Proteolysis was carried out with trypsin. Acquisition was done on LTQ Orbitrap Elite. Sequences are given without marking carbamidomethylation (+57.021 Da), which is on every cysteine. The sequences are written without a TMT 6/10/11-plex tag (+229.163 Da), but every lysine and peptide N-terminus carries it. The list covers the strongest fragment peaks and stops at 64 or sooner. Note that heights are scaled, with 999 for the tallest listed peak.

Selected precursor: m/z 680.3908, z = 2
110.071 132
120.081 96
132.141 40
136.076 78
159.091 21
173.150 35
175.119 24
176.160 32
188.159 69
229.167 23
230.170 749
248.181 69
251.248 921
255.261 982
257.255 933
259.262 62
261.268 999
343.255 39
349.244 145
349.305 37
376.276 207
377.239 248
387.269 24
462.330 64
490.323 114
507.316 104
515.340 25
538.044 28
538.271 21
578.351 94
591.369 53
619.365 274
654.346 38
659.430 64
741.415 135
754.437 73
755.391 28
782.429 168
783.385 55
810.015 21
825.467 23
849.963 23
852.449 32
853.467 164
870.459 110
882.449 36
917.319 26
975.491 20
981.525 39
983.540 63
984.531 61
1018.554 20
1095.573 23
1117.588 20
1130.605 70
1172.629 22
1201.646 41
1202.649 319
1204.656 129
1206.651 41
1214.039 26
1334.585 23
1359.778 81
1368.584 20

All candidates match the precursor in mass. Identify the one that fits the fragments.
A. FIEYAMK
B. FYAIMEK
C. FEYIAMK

It is A, FIEYAMK. Tally of matched b and y ions: 11 for A, 3 for B and 7 for C.

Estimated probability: 99%
Peaks accounted for: 120.081 imm. F; 136.076 imm. Y; 230.170 tag ion; 349.244 a1; 376.276 y1; 377.239 b1; 462.330 a2; 490.323 b2; 507.316 y2; 578.351 y3; 591.369 a3; 619.365 b3; 741.415 y4; 754.437 a4; 782.429 b4; 825.467 a5; 852.449 y5-H2O; 853.467 b5; 870.459 y5; 983.540 y6; 1359.778 precursor